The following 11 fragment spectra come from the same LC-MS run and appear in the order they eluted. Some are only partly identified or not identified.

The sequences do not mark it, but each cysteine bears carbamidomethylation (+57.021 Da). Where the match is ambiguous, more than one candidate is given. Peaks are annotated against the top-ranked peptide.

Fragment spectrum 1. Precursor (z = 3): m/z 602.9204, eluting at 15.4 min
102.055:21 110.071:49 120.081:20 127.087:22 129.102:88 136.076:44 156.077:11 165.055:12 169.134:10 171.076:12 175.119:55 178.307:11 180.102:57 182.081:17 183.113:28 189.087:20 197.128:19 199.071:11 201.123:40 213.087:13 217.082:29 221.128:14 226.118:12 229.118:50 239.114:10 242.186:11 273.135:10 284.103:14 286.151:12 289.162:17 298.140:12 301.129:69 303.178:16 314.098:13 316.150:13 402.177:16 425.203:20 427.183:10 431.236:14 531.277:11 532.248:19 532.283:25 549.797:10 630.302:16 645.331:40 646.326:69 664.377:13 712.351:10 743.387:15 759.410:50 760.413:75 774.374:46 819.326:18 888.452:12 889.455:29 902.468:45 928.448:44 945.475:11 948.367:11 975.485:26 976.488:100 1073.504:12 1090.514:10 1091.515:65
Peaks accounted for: 182.081 (y1), 425.203 (y3), 712.351 (y6), 301.129 (b2), 402.177 (b3), 819.326 (b8), 948.367 (b9), 273.135 (a2), 102.055 (imm(E)), 110.071 (imm(H)), 136.076 (imm(Y))
Best hit: YHTSASGDEM[Oxidation]SSLKDY
Estimated probability: 0.90
Alternative assignments: none
Precursor error: -1.1 ppm
Explained intensity: 17%
Bonds covered: 7 of 15
Peptide ends: one end was not made by the enzyme

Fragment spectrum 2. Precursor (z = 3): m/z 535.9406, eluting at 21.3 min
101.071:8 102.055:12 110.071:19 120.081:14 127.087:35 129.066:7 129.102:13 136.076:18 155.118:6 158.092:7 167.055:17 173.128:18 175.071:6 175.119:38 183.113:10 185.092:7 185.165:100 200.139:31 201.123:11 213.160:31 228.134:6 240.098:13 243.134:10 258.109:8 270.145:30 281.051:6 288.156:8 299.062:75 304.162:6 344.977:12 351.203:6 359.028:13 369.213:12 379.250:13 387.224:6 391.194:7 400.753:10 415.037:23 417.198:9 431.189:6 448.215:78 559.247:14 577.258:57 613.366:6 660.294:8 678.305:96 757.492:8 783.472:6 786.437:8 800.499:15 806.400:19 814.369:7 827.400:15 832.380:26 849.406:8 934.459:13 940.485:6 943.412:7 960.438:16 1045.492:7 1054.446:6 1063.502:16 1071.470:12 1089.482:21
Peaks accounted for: nothing assigned
Best hit: none found

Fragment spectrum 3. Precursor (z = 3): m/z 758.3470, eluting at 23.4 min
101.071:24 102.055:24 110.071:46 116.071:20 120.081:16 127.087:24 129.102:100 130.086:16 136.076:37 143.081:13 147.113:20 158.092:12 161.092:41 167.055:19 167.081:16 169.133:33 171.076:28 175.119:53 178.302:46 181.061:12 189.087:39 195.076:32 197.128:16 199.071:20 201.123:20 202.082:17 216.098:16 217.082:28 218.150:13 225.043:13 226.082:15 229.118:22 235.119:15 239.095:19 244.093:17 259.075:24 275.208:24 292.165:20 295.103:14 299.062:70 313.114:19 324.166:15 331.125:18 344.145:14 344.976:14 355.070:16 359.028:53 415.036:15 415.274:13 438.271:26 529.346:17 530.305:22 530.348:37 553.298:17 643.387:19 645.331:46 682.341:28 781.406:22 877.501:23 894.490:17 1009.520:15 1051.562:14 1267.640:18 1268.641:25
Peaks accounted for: 147.113 (y1), 275.208 (y2), 438.271 (y3), 553.298 (y4), 682.341 (y5), 781.406 (y6), 894.490 (y7), 1009.520 (y8), 189.087 (b2), 129.102 (y1-18), 130.086 (y1-17), 171.076 (b2-18), 161.092 (a2), 313.114 (internal NSE-18), 331.125 (internal NSE), 344.145 (internal VED), 101.071 (imm(Q)), 102.055 (imm(E)), 136.076 (imm(Y))
Best hit: TSQNSELNNM[Oxidation]QDLVEDYKK selected as M+1
Estimated probability: 0.90
Alternative assignments: none
Explained intensity: 34%
Bonds covered: 9 of 18

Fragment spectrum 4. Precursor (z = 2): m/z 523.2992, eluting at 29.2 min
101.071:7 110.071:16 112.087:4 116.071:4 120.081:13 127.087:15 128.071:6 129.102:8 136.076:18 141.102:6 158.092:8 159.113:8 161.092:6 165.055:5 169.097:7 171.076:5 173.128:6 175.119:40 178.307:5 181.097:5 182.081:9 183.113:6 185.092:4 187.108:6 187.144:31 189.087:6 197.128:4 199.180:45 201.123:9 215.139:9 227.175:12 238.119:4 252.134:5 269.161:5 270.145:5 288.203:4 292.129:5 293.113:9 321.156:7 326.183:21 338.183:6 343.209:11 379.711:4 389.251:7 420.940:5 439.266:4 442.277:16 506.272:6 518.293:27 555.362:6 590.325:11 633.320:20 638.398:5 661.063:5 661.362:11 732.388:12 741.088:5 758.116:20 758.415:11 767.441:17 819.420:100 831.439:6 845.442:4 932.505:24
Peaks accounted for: 175.119 (y1), 288.203 (y2), 389.251 (y3), 518.293 (y4), 633.320 (y5), 732.388 (y6), 819.420 (y7), 932.505 (y8), 227.175 (b2), 158.092 (y1-17), 199.180 (a2), 159.113 (internal SV-28), 169.097 (internal SV-18), 173.128 (internal LS-28), 183.113 (internal LS-18), 187.108 (internal SV), 187.144 (internal TI-28), 197.128 (internal TI-18), 201.123 (internal LS), 215.139 (internal TI), 112.087 (imm(R-17))
Best hit: ILSVDETIR
Estimated probability: 0.99
Alternative assignments: none
Precursor error: +2.2 ppm
Explained intensity: 53%
Bonds covered: 8 of 8
Peptide ends: one end was not made by the enzyme

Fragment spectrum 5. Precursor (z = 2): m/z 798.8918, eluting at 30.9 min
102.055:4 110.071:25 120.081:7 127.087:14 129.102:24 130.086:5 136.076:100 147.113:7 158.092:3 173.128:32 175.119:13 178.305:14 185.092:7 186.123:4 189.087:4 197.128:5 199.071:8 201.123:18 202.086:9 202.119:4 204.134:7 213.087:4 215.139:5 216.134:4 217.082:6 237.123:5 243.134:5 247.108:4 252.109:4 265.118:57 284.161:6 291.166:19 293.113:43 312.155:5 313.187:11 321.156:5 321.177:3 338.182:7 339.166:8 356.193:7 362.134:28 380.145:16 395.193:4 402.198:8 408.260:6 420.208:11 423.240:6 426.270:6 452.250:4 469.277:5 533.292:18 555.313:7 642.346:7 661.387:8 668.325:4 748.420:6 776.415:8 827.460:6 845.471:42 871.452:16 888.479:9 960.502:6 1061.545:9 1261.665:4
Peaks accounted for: nothing assigned
Best hit: none found

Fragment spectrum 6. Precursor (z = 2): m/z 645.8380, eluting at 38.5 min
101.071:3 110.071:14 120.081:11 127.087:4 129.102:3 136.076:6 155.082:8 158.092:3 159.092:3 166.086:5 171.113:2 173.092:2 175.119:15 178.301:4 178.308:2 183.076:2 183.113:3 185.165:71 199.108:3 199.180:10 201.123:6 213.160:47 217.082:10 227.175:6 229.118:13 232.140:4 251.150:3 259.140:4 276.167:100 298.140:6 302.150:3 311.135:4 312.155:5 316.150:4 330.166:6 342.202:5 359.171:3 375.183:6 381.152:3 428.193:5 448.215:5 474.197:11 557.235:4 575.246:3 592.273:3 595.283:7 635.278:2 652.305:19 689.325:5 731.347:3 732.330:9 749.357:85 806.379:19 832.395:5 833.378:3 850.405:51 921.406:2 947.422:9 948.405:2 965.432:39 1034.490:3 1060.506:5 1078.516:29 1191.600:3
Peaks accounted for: 175.119 (y1), 276.167 (y2), 448.215 (y4), 595.283 (y5), 652.305 (y6), 749.357 (y7), 375.183 (y7^2), 850.405 (y8), 965.432 (y9), 1078.516 (y10), 1191.600 (y11), 213.160 (b2), 158.092 (y1-17), 259.140 (y2-17), 635.278 (y6-17), 731.347 (y7-18), 732.330 (y7-17), 832.395 (y8-18), 833.378 (y8-17), 947.422 (y9-18), 948.405 (y9-17), 1060.506 (y10-18), 185.165 (a2), 127.087 (internal PG-28), 155.082 (internal PG), 171.113 (internal TP-28), 199.108 (internal TP), 199.180 (internal LI-28), 201.123 (internal ID-28), 217.082 (internal DT), 227.175 (internal LI), 229.118 (internal ID), 302.150 (internal PGF), 312.155 (internal IDT-18), 330.166 (internal IDT), 342.202 (internal LID), 359.171 (internal PGFG), 474.197 (internal PGFGD), 575.246 (internal PGFGDT), 120.081 (imm(F))
Best hit: VLIDTPGFGDTR
Estimated probability: 0.99
Alternative assignments: none
Precursor error: -0.1 ppm
Explained intensity: 85%
Bonds covered: 10 of 11
Peptide ends: one end was not made by the enzyme

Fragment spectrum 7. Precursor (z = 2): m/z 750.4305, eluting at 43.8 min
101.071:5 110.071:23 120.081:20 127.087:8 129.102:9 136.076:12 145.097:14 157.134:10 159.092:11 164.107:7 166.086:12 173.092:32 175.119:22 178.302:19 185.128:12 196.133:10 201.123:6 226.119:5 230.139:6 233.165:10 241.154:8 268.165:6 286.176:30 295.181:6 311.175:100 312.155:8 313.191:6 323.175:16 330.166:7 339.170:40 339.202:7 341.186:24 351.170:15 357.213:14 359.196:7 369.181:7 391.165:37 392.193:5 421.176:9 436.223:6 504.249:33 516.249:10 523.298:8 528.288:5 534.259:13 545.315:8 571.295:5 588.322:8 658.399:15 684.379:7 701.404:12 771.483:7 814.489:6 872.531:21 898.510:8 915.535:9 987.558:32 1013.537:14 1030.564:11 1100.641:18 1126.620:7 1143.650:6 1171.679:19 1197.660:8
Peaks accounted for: 175.119 (y1), 588.322 (y4), 701.404 (y5), 814.489 (y6), 915.535 (y7), 1030.564 (y8), 1143.650 (y9), 173.092 (b2), 286.176 (b3), 357.213 (b4), 571.295 (y4-17), 684.379 (y5-17), 898.510 (y7-17), 1013.537 (y8-17), 1126.620 (y9-17), 1197.660 (y10-17), 268.165 (b3-18), 339.202 (b4-18), 145.097 (a2), 312.155 (internal IDT-18), 330.166 (internal IDT), 101.071 (imm(Q))
Best hit: TAIAIDTIINQK[Carbamyl]R
Estimated probability: 0.85
Alternative assignments: none
Precursor error: -0.2 ppm
Explained intensity: 27%
Bonds covered: 9 of 12

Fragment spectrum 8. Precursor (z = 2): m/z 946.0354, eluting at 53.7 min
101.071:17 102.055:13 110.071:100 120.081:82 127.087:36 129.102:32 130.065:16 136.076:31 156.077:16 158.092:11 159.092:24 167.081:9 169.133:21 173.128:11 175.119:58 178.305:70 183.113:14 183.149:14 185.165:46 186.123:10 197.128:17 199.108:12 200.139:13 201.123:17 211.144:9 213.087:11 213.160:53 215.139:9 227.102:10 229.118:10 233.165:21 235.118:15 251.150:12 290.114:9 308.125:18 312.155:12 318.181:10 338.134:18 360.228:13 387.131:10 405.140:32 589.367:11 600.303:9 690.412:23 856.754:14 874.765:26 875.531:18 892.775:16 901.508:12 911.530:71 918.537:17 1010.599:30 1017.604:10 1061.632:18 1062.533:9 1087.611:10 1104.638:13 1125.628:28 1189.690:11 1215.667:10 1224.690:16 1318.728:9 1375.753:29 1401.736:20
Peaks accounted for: nothing assigned
Best hit: no peptide assigned

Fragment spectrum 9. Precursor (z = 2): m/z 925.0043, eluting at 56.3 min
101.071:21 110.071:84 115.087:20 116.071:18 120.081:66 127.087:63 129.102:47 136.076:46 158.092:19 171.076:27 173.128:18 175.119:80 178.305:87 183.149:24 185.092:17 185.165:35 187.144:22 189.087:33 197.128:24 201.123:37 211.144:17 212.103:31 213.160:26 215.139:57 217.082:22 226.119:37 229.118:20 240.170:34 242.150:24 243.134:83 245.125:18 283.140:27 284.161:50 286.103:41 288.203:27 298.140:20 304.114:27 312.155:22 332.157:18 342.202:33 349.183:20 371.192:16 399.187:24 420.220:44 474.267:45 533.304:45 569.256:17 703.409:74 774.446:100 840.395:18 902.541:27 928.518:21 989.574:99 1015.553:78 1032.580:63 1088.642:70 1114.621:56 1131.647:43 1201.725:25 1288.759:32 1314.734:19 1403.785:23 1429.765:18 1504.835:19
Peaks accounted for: nothing assigned
Best hit: unknown

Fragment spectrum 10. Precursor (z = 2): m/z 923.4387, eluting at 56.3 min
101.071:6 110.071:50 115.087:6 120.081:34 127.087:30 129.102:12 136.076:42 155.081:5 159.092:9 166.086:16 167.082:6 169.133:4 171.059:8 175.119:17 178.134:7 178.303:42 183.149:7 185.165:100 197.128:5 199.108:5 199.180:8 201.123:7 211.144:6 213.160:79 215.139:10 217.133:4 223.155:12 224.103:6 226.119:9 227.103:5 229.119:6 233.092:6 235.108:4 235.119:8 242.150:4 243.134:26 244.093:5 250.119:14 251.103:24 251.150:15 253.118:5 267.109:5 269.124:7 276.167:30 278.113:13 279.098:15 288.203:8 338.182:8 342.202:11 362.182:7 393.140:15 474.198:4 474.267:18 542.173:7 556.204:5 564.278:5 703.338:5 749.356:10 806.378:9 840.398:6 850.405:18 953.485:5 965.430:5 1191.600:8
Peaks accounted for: 175.119 (y1), 276.167 (y2), 749.356 (y7), 850.405 (y8), 965.430 (y9), 1191.600 (y11), 279.098 (b2), 393.140 (b3), 556.204 (b4), 251.103 (a2), 342.202 (internal LID), 474.198 (internal PGFGD), 120.081 (imm(F)), 136.076 (imm(Y))
Best hit: DYNYVLIDTPGFGDTR
Estimated probability: 0.99
Alternative assignments: none
Precursor error: +2.6 ppm
Explained intensity: 26%
Bonds covered: 9 of 15
Peptide ends: one end was not made by the enzyme

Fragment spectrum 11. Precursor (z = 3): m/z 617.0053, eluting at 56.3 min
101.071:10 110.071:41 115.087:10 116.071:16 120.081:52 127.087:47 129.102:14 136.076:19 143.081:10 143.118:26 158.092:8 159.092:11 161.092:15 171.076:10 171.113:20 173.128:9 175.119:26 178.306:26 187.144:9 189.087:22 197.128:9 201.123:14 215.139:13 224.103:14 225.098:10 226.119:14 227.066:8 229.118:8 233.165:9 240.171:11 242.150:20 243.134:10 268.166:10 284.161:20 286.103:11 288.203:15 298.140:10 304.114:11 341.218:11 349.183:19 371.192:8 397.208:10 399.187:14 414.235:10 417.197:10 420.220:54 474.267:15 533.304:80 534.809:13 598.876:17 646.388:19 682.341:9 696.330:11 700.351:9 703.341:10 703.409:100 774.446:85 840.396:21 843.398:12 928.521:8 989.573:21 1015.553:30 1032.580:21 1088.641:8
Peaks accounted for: 175.119 (y1), 349.183 (y3), 420.220 (y4), 533.304 (y5), 646.388 (y6), 703.409 (y7), 774.446 (y8), 1032.580 (y10), 189.087 (b2), 158.092 (y1-17), 928.521 (y9-17), 1015.553 (y10-17), 171.076 (b2-18), 284.161 (b3-18), 700.351 (b7-18), 161.092 (a2), 143.118 (internal GI-28), 171.113 (internal GI), 173.128 (internal SL-28), 187.144 (internal TL-28), 197.128 (internal TL-18), 201.123 (internal SL), 215.139 (internal TL), 242.150 (internal AGI), 286.103 (internal TDS-18), 304.114 (internal TDS), 417.197 (internal LTDS)
Best hit: STLTDSLVSK[Carbamyl]AGIIASSR
Estimated probability: 0.90
Alternative assignments: none
Precursor error: -0.6 ppm
Explained intensity: 55%
Bonds covered: 9 of 17

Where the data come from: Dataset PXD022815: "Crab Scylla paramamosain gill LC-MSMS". Sample origin: Scylla paramamosain. Protease used: trypsin. Run on Orbitrap Fusion Lumos, fragmented with HCD.